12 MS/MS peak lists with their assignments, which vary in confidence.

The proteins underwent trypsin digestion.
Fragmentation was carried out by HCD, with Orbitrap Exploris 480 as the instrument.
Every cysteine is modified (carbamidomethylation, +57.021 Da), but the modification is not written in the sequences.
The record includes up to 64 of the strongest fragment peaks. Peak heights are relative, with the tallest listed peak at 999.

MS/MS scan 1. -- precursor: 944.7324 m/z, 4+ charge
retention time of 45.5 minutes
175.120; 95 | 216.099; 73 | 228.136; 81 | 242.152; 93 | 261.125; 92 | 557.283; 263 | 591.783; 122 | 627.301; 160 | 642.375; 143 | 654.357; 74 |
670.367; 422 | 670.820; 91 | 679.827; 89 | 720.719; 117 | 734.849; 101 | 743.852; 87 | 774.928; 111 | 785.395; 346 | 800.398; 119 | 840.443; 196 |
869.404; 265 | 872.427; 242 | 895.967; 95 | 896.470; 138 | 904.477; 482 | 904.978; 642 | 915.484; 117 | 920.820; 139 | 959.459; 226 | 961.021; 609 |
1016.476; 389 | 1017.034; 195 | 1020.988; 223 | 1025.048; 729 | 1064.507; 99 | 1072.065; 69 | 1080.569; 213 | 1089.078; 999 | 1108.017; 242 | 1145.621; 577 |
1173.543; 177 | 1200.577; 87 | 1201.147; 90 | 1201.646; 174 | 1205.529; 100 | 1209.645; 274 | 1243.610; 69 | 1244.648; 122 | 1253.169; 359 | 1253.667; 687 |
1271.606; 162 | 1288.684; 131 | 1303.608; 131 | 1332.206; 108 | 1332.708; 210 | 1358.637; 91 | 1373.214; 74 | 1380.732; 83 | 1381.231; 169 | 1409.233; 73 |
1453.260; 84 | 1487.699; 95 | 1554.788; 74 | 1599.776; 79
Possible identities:
  RSAGGQLN[Deamidated]SSGPSASQLQQLQMQLQLERQHAQAAR (confidence 98%)
Assigned peaks:
m/z 1089.08: y18^2+
m/z 1025.05: y17^2+
m/z 1253.67: y21^2+ isotope
m/z 904.98: y15^2+ isotope
m/z 961.02: y16^2+
m/z 1145.62: y19^2+
m/z 904.48: y15^2+
m/z 670.37: b7
m/z 1016.48: b11
m/z 1253.17: y21^2+
m/z 785.40: b8
m/z 1209.65: y20^2+
m/z 557.28: b6
m/z 872.43: b9
m/z 959.46: b10
m/z 1080.57: y18-NH3^2+
m/z 1332.71: y23^2+ isotope
m/z 840.44: y14^2+
m/z 1201.65: y20-NH3^2+ isotope
m/z 1381.23: y24^2+ isotope
m/z 1271.61: b14
m/z 627.30: b14-H2O^2+
m/z 642.38: a7
m/z 920.82: y24^3+
m/z 896.47: y15-NH3^2+ isotope
m/z 1288.68: y22^2+
m/z 1244.65: y21-NH3^2+
m/z 591.78: b13-H2O^2+
m/z 800.40: b17^2+
m/z 774.93: y13^2+
m/z 1332.21: y23^2+
m/z 734.85: b16-H2O^2+
m/z 175.12: y1
m/z 895.97: y15-NH3^2+
m/z 242.15: int QL
m/z 670.82: b15-H2O^2+
m/z 1358.64: b15
m/z 1201.15: y20-NH3^2+
m/z 679.83: b15^2+
m/z 743.85: b16^2+
m/z 1200.58: b13
m/z 1380.73: y24^2+
m/z 1599.78: b17
m/z 654.36: y11^2+
m/z 216.10: int SQ
m/z 1409.23: y25^2+
m/z 1243.61: a14

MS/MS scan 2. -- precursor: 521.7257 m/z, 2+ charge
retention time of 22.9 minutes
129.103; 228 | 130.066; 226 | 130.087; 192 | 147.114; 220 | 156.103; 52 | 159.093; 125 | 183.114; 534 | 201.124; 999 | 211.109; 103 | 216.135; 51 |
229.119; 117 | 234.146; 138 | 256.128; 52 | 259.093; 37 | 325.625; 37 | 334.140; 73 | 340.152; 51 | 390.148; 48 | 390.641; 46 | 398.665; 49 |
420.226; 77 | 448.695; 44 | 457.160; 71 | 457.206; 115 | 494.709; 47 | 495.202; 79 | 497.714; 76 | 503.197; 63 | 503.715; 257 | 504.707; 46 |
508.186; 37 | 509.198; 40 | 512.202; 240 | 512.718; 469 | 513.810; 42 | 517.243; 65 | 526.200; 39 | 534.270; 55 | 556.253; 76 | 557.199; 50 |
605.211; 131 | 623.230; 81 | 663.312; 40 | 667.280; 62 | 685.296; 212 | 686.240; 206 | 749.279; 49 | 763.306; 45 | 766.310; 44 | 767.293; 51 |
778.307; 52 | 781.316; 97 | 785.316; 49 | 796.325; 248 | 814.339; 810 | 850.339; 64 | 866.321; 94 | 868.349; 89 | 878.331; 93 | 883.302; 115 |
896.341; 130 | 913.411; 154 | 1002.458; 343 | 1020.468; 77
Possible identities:
  EVEENWSK, carrying a sodium ion in place of a proton (+21.982 Da) at an undetermined site (confidence 90%)
Assigned peaks:
m/z 201.12: a2
m/z 814.34: y6
m/z 796.33: y6-H2O
m/z 129.10: y1-H2O
m/z 147.11: y1
m/z 685.30: y5
m/z 130.09: y1-NH3
m/z 913.41: y7
m/z 234.15: y2
m/z 896.34: b7
m/z 159.09: imm(W)
m/z 229.12: b2
m/z 457.21: y7^2+
m/z 211.11: b2-H2O
m/z 878.33: b7-H2O
m/z 868.35: a7
m/z 623.23: b5
m/z 420.23: y3
m/z 517.24: y4-NH3
m/z 667.28: y5-H2O
m/z 534.27: y4
m/z 216.14: y2-H2O
m/z 340.15: b3-H2O
m/z 398.67: y6-H2O^2+
m/z 448.70: y7-NH3^2+

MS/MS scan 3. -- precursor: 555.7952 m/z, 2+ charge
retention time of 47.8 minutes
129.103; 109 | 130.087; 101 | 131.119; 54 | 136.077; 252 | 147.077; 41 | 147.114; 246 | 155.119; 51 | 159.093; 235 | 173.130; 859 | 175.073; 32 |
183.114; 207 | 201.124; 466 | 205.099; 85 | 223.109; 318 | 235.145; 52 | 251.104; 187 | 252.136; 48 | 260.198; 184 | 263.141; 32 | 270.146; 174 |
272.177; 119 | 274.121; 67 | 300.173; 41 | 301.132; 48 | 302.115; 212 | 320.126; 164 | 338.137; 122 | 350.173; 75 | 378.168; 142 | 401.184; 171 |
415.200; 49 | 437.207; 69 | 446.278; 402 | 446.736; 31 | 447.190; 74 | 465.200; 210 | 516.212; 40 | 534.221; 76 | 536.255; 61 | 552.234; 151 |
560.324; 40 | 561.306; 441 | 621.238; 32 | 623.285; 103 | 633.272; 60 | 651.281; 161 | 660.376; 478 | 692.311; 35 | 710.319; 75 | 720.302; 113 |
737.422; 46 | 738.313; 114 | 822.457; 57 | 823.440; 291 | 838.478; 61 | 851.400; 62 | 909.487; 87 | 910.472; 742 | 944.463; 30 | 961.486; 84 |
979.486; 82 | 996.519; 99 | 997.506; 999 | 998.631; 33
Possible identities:
  ISSYVN[Deamidated]WIK (confidence 99%)
Assigned peaks:
m/z 997.51: y8
m/z 173.13: a2
m/z 910.47: y7
m/z 660.38: y5
m/z 201.12: b2
m/z 561.31: y4
m/z 446.28: y3
m/z 223.11: int SY-CO
m/z 823.44: y6
m/z 136.08: imm(Y)
m/z 147.11: y1
m/z 159.09: imm(W)
m/z 302.12: int N[Deamidated]W
m/z 465.20: int SYVN[Deamidated]
m/z 183.11: b2-H2O
m/z 251.10: int SY
m/z 260.20: y2
m/z 270.15: b3-H2O
m/z 401.18: int VN[Deamidated]W
m/z 320.13: int SSY-H2O
m/z 378.17: int YVN[Deamidated]
m/z 338.14: int SSY
m/z 272.18: int WI-CO
m/z 129.10: y1-H2O
m/z 130.09: y1-NH3
m/z 979.49: y8-H2O
m/z 350.17: int SYV
m/z 437.21: int SSYV
m/z 274.12: int N[Deamidated]W-CO
m/z 851.40: b7
m/z 235.15: int YV-CO
m/z 415.20: int N[Deamidated]WI
m/z 300.17: int WI
m/z 147.08: int SS-CO
m/z 263.14: int YV
m/z 175.07: int SS
m/z 446.74: y7-H2O^2+

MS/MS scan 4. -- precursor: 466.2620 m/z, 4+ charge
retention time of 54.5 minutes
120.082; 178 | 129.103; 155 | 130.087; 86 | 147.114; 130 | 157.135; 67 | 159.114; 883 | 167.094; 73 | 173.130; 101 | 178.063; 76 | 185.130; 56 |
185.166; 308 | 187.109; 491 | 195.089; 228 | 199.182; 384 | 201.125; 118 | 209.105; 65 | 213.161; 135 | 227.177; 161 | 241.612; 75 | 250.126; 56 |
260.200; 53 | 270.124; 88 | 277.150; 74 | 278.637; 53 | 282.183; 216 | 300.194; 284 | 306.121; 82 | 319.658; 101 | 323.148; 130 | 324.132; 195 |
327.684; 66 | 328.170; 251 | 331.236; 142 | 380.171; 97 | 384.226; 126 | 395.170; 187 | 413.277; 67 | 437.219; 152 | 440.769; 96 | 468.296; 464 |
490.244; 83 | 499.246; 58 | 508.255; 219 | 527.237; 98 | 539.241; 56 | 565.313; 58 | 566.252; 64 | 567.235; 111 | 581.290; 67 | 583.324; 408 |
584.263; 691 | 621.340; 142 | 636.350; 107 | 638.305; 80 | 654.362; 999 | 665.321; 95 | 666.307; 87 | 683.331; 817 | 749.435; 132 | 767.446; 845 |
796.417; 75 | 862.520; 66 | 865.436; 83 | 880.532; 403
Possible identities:
  GHQGFGVLSVILAN[Deamidated]HAIK (confidence 99%)
Assigned peaks:
m/z 654.36: y6
m/z 159.11: int SV-CO
m/z 767.45: y7
m/z 683.33: b7
m/z 584.26: b6
m/z 187.11: int SV
m/z 468.30: y4
m/z 583.32: y5
m/z 880.53: y8
m/z 199.18: int IL-CO
m/z 185.17: int VL-CO
m/z 300.19: int VLS
m/z 195.09: b2
m/z 282.18: int VLS-H2O
m/z 324.13: int AN[Deamidated]H
m/z 395.17: int AN[Deamidated]HA
m/z 120.08: imm(F)
m/z 227.18: int IL
m/z 129.10: y1-H2O
m/z 437.22: int LAN[Deamidated]H
m/z 331.24: y3
m/z 213.16: int VL
m/z 323.15: b3
m/z 147.11: y1
m/z 384.23: y7^2+
m/z 201.13: int LS
m/z 567.24: b6-NH3
m/z 173.13: int LS-CO
m/z 527.24: b5
m/z 380.17: b4
m/z 440.77: y8^2+
m/z 665.32: b7-H2O
m/z 666.31: b7-NH3
m/z 130.09: y1-NH3
m/z 865.44: b9-H2O
m/z 306.12: b3-NH3
m/z 796.42: b8
m/z 167.09: a2
m/z 413.28: int LSVI
m/z 157.14: int LA-CO
m/z 327.68: y6^2+
m/z 209.11: int HA
m/z 566.25: b6-H2O
m/z 499.25: a5
m/z 185.13: int LA
m/z 260.20: y2

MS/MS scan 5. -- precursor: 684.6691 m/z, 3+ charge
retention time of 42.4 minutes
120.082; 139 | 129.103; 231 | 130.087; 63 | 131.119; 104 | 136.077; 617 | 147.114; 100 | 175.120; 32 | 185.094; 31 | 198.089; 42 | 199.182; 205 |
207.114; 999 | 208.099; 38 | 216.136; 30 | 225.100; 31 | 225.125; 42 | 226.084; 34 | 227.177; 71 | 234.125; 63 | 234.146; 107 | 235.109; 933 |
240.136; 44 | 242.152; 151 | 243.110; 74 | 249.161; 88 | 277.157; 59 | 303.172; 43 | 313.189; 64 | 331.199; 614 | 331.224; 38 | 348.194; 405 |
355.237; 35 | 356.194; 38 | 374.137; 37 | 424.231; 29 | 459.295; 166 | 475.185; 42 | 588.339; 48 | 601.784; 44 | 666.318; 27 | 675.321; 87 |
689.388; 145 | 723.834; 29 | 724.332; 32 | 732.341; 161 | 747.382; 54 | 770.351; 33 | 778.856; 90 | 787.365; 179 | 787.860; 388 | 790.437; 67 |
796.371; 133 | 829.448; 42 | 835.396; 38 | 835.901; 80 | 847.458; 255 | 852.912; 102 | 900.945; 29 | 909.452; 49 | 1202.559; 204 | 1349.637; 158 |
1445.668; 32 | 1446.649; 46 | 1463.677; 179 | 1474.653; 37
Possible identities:
  AYLLQNFN[Ammonia-loss]EEGTTEKPSK (confidence 70%)
  other (confidence 30%)
Assigned peaks:
m/z 207.11: a2
m/z 235.11: b2
m/z 136.08: imm(Y)
m/z 331.20: y3
m/z 348.19: b3
m/z 787.86: y14-NH3^2+
m/z 847.46: y8
m/z 129.10: y1-H2O
m/z 199.18: int LL-CO
m/z 1202.56: y11
m/z 1463.68: y13
m/z 787.37: y14-H2O^2+
m/z 459.30: y4
m/z 732.34: y13^2+
m/z 1349.64: y12
m/z 242.15: int LQ
m/z 689.39: y6
m/z 120.08: imm(F)
m/z 796.37: y14^2+
m/z 234.15: y2
m/z 852.91: y15^2+
m/z 147.11: y1
m/z 249.16: int YL-CO
m/z 675.32: y12^2+
m/z 243.11: int QN
m/z 227.18: int LL
m/z 790.44: y7
m/z 313.19: y3-H2O
m/z 130.09: y1-NH3
m/z 277.16: int YL
m/z 909.45: y16^2+
m/z 588.34: y5
m/z 601.78: y11^2+
m/z 829.45: y8-H2O
m/z 356.19: int LQN
m/z 374.14: int FN[Ammonia-loss]E
m/z 355.24: int LLQ
m/z 724.33: y13-NH3^2+ isotope
m/z 1445.67: y13-H2O
m/z 185.09: int PS
m/z 216.14: y2-H2O
m/z 723.83: y13-NH3^2+
m/z 900.95: y16-NH3^2+
m/z 424.23: y8^2+
m/z 666.32: y12-H2O^2+

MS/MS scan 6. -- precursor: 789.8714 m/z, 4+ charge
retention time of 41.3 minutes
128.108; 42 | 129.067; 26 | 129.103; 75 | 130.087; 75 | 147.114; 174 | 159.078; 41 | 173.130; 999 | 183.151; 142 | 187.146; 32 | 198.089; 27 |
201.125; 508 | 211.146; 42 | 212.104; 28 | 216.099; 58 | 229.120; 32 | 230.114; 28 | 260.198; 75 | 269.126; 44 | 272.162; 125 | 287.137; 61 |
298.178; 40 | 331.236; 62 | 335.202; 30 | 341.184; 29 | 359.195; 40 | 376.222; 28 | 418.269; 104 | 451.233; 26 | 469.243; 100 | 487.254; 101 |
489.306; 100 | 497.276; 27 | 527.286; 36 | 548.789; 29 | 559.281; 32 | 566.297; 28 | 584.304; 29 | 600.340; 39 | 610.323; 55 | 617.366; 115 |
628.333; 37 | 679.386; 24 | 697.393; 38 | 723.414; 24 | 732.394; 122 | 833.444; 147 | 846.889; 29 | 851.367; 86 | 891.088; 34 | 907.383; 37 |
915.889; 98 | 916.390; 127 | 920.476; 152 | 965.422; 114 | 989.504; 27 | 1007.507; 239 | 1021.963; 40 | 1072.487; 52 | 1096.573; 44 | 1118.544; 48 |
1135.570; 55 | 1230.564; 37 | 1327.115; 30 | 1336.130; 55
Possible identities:
  TVASQPISTQTLVEGENDEQSSTDQASAIK plus a sodium ion in place of a proton (+21.982 Da), site not determined (confidence 90%)
Assigned peaks:
m/z 173.13: a2
m/z 201.13: b2
m/z 1007.51: y10
m/z 147.11: y1
m/z 920.48: y9
m/z 833.44: y8
m/z 183.15: int PI-CO
m/z 916.39: y17^2+ isotope
m/z 272.16: b3
m/z 732.39: y7
m/z 617.37: y6
m/z 965.42: y18^2+
m/z 418.27: y4
m/z 487.25: b5
m/z 489.31: y5
m/z 469.24: b5-H2O
m/z 915.89: y17^2+
m/z 851.37: y16^2+
m/z 130.09: y1-NH3
m/z 129.10: y1-H2O
m/z 260.20: y2
m/z 331.24: y3
m/z 287.14: int ASQ
m/z 216.10: int SQ
m/z 1135.57: y11
m/z 1072.49: y20^2+
m/z 1118.54: y11-NH3
m/z 269.13: int ASQ-H2O
m/z 1096.57: b11-H2O
m/z 211.15: int PI
m/z 159.08: int AS
m/z 298.18: int PIS
m/z 359.20: b4
m/z 1021.96: y19^2+
m/z 600.34: y6-NH3
m/z 697.39: b7
m/z 907.38: y17-NH3^2+
m/z 1230.56: y23^2+
m/z 628.33: int PISTQT
m/z 527.29: int PISTQ
m/z 229.12: int VE
m/z 559.28: y11-H2O^2+
m/z 1327.12: y25-NH3^2+
m/z 584.30: b6
m/z 341.18: b4-H2O
m/z 212.10: int TQ-H2O
m/z 566.30: b6-H2O
m/z 230.11: int TQ
m/z 198.09: int SQ-H2O
m/z 989.50: y10-H2O
m/z 679.39: b7-H2O

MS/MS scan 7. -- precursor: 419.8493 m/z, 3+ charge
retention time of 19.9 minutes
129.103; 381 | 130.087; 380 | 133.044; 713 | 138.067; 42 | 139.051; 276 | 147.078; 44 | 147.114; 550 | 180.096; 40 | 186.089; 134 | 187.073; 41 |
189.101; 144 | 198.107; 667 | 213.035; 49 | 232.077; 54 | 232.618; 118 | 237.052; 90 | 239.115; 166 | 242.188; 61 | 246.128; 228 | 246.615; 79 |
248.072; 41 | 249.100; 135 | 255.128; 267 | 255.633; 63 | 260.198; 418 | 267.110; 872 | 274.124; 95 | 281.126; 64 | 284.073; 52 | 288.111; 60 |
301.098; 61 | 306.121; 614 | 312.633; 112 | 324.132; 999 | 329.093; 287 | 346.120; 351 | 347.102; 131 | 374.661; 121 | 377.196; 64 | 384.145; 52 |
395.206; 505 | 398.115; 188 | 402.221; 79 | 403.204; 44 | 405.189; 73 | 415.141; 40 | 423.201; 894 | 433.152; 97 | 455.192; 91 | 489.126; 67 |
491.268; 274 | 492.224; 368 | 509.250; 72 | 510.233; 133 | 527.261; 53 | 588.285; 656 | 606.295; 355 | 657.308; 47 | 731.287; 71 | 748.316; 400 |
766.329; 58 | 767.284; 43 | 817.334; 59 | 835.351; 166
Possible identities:
  HEGVSCD[Dehydrated]ACLK (confidence 90%)
Assigned peaks:
m/z 324.13: b3
m/z 423.20: b4
m/z 267.11: b2
m/z 133.04: imm(C(cam))
m/z 588.29: y5
m/z 306.12: b3-H2O
m/z 147.11: y1
m/z 395.21: a4
m/z 260.20: y2
m/z 748.32: y6
m/z 129.10: y1-H2O
m/z 130.09: y1-NH3
m/z 492.22: b5-H2O
m/z 329.09: int CD[Dehydrated]A
m/z 491.27: y4
m/z 246.13: int CL-CO
m/z 239.12: a2
m/z 835.35: y7
m/z 249.10: b2-H2O
m/z 510.23: b5
m/z 374.66: y6^2+
m/z 274.12: int CL
m/z 402.22: y3-H2O
m/z 246.62: b5-H2O^2+
m/z 405.19: b4-H2O
m/z 731.29: y6-NH3
m/z 489.13: int CD[Dehydrated]AC
m/z 242.19: y2-H2O
m/z 817.33: y7-H2O
m/z 232.08: int AC
m/z 384.15: b7^2+
m/z 403.20: y3-NH3
m/z 767.28: b7
m/z 248.07: int SC
m/z 187.07: int EG

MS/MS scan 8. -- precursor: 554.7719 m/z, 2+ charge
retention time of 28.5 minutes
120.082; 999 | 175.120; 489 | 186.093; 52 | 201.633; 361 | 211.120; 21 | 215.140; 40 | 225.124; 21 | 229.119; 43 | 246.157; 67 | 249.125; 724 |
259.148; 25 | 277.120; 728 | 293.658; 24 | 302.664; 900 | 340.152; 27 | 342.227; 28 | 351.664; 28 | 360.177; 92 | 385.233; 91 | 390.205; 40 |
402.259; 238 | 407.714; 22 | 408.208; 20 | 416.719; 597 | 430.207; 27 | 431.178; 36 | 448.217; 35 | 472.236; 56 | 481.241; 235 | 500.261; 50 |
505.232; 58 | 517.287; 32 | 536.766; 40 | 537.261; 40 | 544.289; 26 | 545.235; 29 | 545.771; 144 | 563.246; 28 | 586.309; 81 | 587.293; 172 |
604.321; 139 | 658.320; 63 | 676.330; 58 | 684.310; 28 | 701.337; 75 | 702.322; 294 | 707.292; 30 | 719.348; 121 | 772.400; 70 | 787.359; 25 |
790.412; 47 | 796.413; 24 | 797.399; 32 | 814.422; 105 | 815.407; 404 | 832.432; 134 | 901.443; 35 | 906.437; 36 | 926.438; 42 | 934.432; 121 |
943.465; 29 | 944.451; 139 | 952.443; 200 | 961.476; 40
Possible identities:
  FELDSDARR (confidence 99%)
Assigned peaks:
m/z 120.08: imm(F)
m/z 302.66: y5^2+
m/z 277.12: b2
m/z 249.13: a2
m/z 416.72: y7^2+
m/z 175.12: y1
m/z 815.41: y7-NH3
m/z 702.32: y6-NH3
m/z 402.26: y3
m/z 481.24: y8^2+
m/z 587.29: y5-NH3
m/z 545.77: precursor-H2O^2+
m/z 604.32: y5
m/z 944.45: y8-NH3
m/z 832.43: y7
m/z 934.43: b8
m/z 719.35: y6
m/z 814.42: y7-H2O
m/z 360.18: y6^2+
m/z 385.23: y3-NH3
m/z 586.31: y5-H2O
m/z 701.34: y6-H2O
m/z 505.23: b4
m/z 472.24: y8-H2O^2+
m/z 500.26: y4-NH3
m/z 229.12: int LD
m/z 390.21: b3
m/z 961.48: y8
m/z 431.18: int LDSD
m/z 906.44: a8
m/z 517.29: y4
m/z 707.29: b6
m/z 943.47: y8-H2O
m/z 351.66: y6-NH3^2+
m/z 430.21: int SDAR
m/z 259.15: y4^2+
m/z 293.66: y5-H2O^2+
m/z 407.71: y7-H2O^2+
m/z 408.21: y7-NH3^2+

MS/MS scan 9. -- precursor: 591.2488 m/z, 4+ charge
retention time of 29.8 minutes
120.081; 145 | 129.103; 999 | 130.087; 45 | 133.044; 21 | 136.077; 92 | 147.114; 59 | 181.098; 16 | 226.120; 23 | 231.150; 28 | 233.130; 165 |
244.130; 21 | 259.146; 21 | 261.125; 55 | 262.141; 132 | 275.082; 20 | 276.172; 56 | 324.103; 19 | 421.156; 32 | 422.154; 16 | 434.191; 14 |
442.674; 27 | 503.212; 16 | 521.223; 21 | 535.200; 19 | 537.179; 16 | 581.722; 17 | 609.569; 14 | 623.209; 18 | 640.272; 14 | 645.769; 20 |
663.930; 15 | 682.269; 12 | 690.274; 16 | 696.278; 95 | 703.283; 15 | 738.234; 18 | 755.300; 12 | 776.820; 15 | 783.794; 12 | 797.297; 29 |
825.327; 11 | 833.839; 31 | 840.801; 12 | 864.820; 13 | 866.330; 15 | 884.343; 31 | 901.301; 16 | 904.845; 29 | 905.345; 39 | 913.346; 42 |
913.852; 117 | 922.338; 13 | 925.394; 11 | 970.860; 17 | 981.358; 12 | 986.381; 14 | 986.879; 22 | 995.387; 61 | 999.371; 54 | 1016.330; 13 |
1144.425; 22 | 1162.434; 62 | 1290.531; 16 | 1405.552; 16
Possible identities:
  FKPYCNFDKYDEDHS[Dehydrated]GDDK (confidence 40%)
  FKPYCNFDKYDED[Dehydrated]HSGDDK (confidence 35%)
  FKPYCNFDKYDE[Dehydrated]DHSGDDK (confidence 5%)
  other (confidence 20%)
The fragments leave the site open.
Assigned peaks (top candidate):
m/z 129.10: y1-H2O
m/z 233.13: int PY-CO
m/z 120.08: imm(F)
m/z 262.14: y2
m/z 913.85: y15^2+
m/z 696.28: y17^3+
m/z 136.08: imm(Y)
m/z 1162.43: y10
m/z 995.39: y16^2+
m/z 147.11: y1
m/z 276.17: b2
m/z 261.13: int PY
m/z 999.37: y9
m/z 130.09: y1-NH3
m/z 905.35: y15-NH3^2+
m/z 421.16: int PYC
m/z 884.34: y8
m/z 833.84: y14^2+
m/z 904.85: y15-H2O^2+
m/z 797.30: int PYCNFD
m/z 442.67: y8^2+
m/z 1144.43: y10-H2O
m/z 986.88: y16-NH3^2+
m/z 244.13: y2-H2O
m/z 259.15: b2-NH3
m/z 133.04: imm(C(cam))
m/z 645.77: y11^2+
m/z 275.08: int CN
m/z 324.10: int YC
m/z 535.20: int PYCN
m/z 581.72: y10^2+
m/z 1290.53: y11
m/z 503.21: y5
m/z 537.18: int CNFD
m/z 422.15: int CNF
m/z 1405.55: y12
m/z 703.28: y12^2+
m/z 663.93: y16^3+
m/z 866.33: y8-H2O
m/z 776.82: y13^2+
m/z 986.38: y16-H2O^2+
m/z 640.27: y6
m/z 434.19: y4
m/z 609.57: y15^3+
m/z 755.30: y7
m/z 682.27: int PYCNF
m/z 981.36: y9-H2O
m/z 825.33: y14-NH3^2+

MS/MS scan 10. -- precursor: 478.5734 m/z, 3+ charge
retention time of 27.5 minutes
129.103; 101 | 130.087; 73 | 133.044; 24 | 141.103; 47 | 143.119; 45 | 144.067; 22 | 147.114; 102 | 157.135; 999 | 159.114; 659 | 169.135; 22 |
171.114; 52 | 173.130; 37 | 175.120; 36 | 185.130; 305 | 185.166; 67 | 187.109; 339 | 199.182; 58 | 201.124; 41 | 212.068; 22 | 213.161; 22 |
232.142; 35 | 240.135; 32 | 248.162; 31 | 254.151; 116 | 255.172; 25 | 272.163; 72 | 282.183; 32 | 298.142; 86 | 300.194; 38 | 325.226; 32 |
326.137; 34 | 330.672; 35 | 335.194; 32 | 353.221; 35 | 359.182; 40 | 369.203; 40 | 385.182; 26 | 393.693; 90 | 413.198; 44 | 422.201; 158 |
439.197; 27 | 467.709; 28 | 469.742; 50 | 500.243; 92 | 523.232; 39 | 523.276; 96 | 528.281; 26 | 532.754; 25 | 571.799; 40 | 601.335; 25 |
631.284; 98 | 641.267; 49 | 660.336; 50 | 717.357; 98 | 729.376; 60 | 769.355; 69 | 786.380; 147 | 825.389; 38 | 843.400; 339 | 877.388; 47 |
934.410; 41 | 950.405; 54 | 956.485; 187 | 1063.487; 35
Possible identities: unassigned

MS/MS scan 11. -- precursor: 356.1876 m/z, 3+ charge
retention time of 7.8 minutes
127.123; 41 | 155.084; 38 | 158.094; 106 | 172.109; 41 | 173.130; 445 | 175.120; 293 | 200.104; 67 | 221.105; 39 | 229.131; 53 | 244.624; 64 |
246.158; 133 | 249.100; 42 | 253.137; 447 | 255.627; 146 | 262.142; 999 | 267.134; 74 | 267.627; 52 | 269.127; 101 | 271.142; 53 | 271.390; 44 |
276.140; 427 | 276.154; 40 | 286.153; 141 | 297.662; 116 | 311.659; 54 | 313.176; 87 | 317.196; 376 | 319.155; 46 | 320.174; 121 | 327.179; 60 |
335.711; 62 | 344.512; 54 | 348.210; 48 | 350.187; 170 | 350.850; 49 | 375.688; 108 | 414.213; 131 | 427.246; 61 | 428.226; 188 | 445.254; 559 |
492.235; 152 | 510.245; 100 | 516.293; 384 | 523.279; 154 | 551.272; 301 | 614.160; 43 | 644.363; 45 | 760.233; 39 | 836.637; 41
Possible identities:
  ERQHAQAAR (confidence 99%)
Assigned peaks:
m/z 445.25: y4
m/z 276.14: b4^2+
m/z 516.29: y5
m/z 317.20: y3
m/z 551.27: b4
m/z 175.12: y1
m/z 428.23: y4-NH3
m/z 350.19: precursor-H2O^3+
m/z 523.28: a4
m/z 286.15: b2
m/z 246.16: y2
m/z 414.21: b3
m/z 375.69: b6^2+
m/z 158.09: y1-NH3
m/z 269.13: b2-NH3
m/z 313.18: y8^3+
m/z 267.13: b4-H2O^2+
m/z 200.10: int AQ
m/z 427.25: y4-H2O
m/z 327.18: y6^2+
m/z 311.66: b5^2+
m/z 271.14: int AQA
m/z 229.13: y2-NH3
m/z 267.63: b4-NH3^2+
m/z 172.11: int AQ-CO

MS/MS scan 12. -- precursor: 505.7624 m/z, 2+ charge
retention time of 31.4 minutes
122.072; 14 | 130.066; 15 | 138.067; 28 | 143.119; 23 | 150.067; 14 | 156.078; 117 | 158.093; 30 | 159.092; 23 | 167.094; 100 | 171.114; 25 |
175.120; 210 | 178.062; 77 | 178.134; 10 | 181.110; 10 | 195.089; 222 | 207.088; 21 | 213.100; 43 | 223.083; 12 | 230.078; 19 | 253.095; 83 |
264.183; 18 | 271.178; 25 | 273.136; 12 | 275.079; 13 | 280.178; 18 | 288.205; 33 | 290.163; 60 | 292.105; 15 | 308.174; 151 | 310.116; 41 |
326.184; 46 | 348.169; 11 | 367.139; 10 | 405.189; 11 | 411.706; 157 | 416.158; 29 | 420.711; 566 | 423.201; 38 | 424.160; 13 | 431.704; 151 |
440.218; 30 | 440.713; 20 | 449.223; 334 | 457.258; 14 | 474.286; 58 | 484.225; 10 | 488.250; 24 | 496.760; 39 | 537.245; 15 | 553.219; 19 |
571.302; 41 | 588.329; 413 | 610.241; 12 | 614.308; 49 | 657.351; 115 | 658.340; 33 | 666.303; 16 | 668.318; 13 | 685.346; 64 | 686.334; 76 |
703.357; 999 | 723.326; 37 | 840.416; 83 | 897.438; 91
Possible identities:
  LGHN[Deamidated]NWLR (confidence 99%)
Assigned peaks:
m/z 703.36: y5
m/z 420.71: y6^2+
m/z 588.33: y4
m/z 449.22: y7^2+
m/z 195.09: int GH
m/z 175.12: y1
m/z 308.17: b3
m/z 167.09: int GH-CO
m/z 897.44: y7
m/z 253.10: int HN[Deamidated]
m/z 840.42: y6
m/z 686.33: y5-NH3
m/z 290.16: b3-H2O
m/z 474.29: y3
m/z 310.12: int GHN[Deamidated]
m/z 571.30: y4-NH3
m/z 496.76: precursor-H2O^2+
m/z 423.20: b4
m/z 723.33: b6
m/z 288.21: y2
m/z 158.09: y1-NH3
m/z 416.16: int N[Deamidated]NW
m/z 171.11: b2
m/z 271.18: y2-NH3
m/z 159.09: imm(W)
m/z 143.12: a2
m/z 440.71: y7-NH3^2+
m/z 553.22: int HN[Deamidated]NW
m/z 230.08: int N[Deamidated]N
m/z 280.18: a3
m/z 537.25: b5
m/z 457.26: y3-NH3
m/z 424.16: int GHN[Deamidated]N
m/z 405.19: b4-H2O
m/z 367.14: int HN[Deamidated]N